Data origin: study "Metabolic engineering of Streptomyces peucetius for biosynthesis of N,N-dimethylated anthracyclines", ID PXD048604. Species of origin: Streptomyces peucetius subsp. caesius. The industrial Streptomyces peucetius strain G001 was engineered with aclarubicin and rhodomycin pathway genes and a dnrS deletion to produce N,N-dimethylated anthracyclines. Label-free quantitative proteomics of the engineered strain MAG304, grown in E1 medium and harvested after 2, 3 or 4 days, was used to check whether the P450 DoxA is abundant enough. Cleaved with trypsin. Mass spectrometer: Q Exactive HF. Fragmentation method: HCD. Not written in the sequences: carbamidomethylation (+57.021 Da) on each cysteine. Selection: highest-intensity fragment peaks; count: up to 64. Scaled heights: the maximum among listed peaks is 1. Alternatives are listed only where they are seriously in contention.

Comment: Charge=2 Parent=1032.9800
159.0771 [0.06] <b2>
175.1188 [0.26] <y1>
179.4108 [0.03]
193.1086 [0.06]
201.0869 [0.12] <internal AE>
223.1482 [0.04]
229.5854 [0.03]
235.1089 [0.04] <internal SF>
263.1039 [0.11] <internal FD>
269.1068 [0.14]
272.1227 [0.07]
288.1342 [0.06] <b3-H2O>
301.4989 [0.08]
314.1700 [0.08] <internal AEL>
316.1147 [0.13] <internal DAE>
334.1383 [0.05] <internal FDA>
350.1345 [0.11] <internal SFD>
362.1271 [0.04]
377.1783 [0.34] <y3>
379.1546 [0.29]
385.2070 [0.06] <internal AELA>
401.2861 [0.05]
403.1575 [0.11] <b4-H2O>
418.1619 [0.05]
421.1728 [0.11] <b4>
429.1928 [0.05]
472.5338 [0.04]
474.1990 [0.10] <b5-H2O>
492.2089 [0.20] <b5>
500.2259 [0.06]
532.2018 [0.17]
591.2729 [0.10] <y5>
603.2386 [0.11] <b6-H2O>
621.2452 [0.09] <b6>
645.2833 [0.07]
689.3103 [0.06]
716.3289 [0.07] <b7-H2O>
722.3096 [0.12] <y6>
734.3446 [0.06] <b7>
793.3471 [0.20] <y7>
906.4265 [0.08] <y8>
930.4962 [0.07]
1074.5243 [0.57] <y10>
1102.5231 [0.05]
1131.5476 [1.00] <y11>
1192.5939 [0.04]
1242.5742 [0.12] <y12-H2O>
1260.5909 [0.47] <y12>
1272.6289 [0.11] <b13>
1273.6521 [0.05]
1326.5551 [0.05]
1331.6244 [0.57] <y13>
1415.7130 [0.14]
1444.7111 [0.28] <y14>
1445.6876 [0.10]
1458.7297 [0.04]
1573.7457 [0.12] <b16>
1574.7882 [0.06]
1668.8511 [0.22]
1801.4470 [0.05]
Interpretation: ASFDAELAEGPALAMVDSDR (prob. 99%)
Precursor error: -0.7 ppm | Cleavages seen: 15 of 19 | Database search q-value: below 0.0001 | Precursor neutral mass: 2063.945 Da | Residues the ladder does not order: A1-S2, F3-D4, P11-A12, S18-D19